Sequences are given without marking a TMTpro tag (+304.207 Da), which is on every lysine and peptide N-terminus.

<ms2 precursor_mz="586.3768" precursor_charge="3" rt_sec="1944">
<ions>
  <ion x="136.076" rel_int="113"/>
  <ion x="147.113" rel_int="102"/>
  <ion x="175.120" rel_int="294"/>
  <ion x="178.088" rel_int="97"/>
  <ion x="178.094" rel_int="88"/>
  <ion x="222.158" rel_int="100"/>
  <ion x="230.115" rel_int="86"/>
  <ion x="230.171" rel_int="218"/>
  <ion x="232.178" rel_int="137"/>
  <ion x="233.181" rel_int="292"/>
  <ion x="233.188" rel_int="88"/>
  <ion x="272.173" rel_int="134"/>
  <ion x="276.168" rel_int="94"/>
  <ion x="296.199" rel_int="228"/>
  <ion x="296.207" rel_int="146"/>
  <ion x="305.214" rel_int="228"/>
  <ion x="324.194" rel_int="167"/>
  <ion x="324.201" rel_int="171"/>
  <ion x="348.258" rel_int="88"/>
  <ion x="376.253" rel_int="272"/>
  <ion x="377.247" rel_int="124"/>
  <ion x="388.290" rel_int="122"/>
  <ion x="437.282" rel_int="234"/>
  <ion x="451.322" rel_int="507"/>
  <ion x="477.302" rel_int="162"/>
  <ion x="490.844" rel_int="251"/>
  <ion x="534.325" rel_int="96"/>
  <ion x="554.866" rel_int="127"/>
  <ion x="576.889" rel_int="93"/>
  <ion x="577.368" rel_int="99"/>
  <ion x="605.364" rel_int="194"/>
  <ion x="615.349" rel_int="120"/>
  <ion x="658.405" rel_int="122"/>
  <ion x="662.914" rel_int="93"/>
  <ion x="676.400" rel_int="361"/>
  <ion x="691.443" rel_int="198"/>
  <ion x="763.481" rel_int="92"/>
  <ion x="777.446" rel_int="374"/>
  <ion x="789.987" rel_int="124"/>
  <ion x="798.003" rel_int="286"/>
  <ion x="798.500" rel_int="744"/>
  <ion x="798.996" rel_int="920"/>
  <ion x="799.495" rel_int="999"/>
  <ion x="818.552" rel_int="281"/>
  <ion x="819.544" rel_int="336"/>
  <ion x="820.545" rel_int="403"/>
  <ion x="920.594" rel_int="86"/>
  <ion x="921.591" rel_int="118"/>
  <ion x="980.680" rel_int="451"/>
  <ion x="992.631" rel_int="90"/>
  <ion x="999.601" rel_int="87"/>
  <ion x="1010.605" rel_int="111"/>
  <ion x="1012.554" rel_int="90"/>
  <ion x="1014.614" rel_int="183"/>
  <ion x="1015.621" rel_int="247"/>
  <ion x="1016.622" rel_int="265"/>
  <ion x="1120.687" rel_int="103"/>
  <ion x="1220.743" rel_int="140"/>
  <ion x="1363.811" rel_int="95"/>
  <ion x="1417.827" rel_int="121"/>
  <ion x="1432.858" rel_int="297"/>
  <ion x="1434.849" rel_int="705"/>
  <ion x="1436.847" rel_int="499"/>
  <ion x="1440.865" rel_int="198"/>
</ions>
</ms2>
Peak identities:
451.322,y(1) +K
980.680,y(3) +PK
490.844,y(3)²⁺
576.889,y(5)²⁺ +AT
691.443,y(8)²⁺ +TGA
376.253,b(1) +A
477.302,b(2) +T
534.325,b(3) +G
605.364,b(4) +A
676.400,b(5) +A
777.446,b(6) +T
348.258,a(1)
577.368,a(4)
230.115,int. TGA
305.214,intact tag
ID: ATGAATPKK (prob. 0.99)
Formula: C60[13C]21H140N14[15N]6O21
Matched intensity: 24%
Observed mass: 1756.109 Da

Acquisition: This one is from Mus musculus. Experimental condition: run type: fraction series; material: cerebellum; fraction: 20. Proteins were digested with trypsin. Mass spectrometer: Orbitrap Exploris 480. Fragmentation method: HCD.